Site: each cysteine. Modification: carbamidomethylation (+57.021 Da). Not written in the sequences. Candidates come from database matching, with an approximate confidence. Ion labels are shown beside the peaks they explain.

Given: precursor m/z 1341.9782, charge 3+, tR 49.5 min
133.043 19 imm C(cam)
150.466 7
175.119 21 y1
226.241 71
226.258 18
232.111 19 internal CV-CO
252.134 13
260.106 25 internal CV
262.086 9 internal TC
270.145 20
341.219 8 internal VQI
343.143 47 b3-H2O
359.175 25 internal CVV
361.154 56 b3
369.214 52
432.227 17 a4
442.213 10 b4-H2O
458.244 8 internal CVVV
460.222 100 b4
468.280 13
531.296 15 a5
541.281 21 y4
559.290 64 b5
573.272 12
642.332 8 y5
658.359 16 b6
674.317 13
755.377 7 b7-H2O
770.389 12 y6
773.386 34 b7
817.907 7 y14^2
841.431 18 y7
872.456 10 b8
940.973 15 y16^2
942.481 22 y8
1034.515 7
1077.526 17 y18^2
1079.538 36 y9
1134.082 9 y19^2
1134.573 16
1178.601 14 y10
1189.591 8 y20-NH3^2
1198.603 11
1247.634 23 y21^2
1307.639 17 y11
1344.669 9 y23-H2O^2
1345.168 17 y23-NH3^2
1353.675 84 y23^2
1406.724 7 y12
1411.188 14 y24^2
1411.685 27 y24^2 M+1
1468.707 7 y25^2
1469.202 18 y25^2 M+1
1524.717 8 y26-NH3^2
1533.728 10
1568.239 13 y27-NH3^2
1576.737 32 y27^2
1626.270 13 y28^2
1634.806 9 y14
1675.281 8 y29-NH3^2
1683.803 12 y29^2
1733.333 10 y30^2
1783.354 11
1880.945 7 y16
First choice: VTCVVVDVSEDDPDVQISWFVNNVEVHTAQTQTHR - 98%
Precursor mass error: +1.5 ppm
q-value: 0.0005
Precursor neutral mass: 4022.913 Da
Residues the ladder does not order: V1-C3, S9-E10, P13-D14, V15-Q16, S18-W19, F20-V21, Q32-H34

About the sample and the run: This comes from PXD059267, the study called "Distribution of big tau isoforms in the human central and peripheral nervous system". Source organism: Homo sapiens. Enzyme used for proteolysis: trypsin. Mass spectrometer: Orbitrap Exploris 480. Fragmentation method: HCD.